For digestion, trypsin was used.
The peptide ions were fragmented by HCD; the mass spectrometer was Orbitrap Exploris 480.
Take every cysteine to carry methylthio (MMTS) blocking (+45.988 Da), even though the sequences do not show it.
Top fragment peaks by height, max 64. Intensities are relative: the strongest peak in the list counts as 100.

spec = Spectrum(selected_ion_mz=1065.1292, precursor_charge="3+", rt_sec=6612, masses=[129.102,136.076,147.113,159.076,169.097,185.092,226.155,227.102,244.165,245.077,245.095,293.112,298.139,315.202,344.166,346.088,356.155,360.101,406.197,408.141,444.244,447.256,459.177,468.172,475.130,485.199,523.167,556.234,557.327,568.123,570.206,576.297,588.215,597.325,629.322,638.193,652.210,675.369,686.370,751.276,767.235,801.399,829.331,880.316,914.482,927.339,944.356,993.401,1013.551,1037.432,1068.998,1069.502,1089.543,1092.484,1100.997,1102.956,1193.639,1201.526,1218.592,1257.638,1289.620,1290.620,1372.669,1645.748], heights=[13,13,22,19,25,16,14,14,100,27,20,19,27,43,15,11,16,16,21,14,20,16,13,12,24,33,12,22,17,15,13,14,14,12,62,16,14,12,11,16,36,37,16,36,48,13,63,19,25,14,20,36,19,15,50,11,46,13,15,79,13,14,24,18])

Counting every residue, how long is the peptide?
29 residues long.

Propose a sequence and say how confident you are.
LDDDEYELPGSNEAGSEDPM[+15.9949]VIDELEAPK - high

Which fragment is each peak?
- y1, 147.113
- y2, 244.165
- y3, 315.202
- y4, 444.244
- y5, 557.327
- y6, 686.370
- y7, 801.399
- y8, 914.482
- y9, 1013.551
- y11, 1257.638
- y11++, 629.322
- y12, 1372.669
- y15, 1645.748
- y21++, 1100.997
- b5, 588.215
- b6, 751.276
- b7, 880.316
- b8, 993.401
- y1-H2O, 129.102
- y2-H2O, 226.155
- y11-CH4SO, 1193.639
- y11-CH4SO++, 597.325
- y21-CH4SO++, 1068.998
- y21-NH3++, 1092.484
- b5-H2O, 570.206
- internal-AP, 169.097
- internal-DE, 245.077
- internal-PM[+15.9949], 245.095
- internal-EY, 293.112
- internal-EAP, 298.139
- internal-PM[+15.9949]V, 344.166
- internal-DDD, 346.088
- internal-PGSN, 356.155
- internal-DDE, 360.101
- internal-YEL, 406.197
- internal-DEY, 408.141
- internal-DDDE, 475.130
- internal-PGSNE, 485.199
- internal-DDEY, 523.167
- internal-PGSNEA, 556.234
- Y immonium, 136.076
- y21-CH4SO++ M+1, 1069.502

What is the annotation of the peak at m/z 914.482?
m/z 914.482 corresponds to y8, i.e. the last 8 residues (IDELEAPK), charge 1+.

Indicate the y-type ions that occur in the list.
y1, y2, y3, y4, y5, y6, y7, y8, y9, y11, y12, y15 and y21.

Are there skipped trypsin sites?
None present.

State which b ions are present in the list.
b5, b6, b7 and b8.